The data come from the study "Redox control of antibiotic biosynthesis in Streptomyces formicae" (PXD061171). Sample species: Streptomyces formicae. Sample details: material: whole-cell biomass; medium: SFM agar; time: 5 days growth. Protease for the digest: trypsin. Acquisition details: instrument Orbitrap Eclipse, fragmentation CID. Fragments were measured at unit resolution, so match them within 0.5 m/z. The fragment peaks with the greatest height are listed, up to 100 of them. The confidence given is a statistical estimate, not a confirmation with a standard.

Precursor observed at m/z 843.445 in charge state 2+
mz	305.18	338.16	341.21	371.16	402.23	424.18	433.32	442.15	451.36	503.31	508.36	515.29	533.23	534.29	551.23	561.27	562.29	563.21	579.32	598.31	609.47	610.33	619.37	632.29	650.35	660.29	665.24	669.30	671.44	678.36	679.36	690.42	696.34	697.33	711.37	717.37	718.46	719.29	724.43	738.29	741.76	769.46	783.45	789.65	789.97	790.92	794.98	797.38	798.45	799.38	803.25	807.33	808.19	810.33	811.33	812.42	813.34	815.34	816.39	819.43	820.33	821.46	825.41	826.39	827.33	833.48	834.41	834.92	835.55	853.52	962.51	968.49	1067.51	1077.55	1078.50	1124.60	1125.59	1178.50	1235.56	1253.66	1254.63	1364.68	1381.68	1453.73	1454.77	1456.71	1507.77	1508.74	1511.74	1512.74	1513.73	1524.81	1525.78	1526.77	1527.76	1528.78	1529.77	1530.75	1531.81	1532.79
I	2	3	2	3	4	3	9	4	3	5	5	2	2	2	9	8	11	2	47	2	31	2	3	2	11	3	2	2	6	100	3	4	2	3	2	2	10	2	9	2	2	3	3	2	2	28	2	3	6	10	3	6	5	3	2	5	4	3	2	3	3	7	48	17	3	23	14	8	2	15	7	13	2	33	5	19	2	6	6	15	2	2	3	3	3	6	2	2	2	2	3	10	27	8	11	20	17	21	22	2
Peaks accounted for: 451.36 (y1); 508.36 (y2); 609.47 (y3); 724.43 (y4); 853.52 (y5); 968.49 (y6); 1124.60 (y8); 1253.66 (y9); 433.32 (b1); 562.29 (b2); 619.37 (b3); 718.46 (b4); 833.48 (b5); 962.51 (b6); 1077.55 (b7); 1178.50 (b8); 690.42 (a4); 563.21 (b2+i); 610.33 (y3+i); 719.29 (b4+i); 1078.50 (b7+i); 1125.59 (y8+i); 1254.63 (y9+i)
Top hit: [+304.2071]-QEGVDEDTGK[+304.2071]
Assignment confidence: 99%
Formula: C58[13C]14H118N14[15N]4O27
Monoisotopic mass: 1684.8765 Da
Intensity explained: 28%
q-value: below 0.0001
Observed mass: 1684.875 Da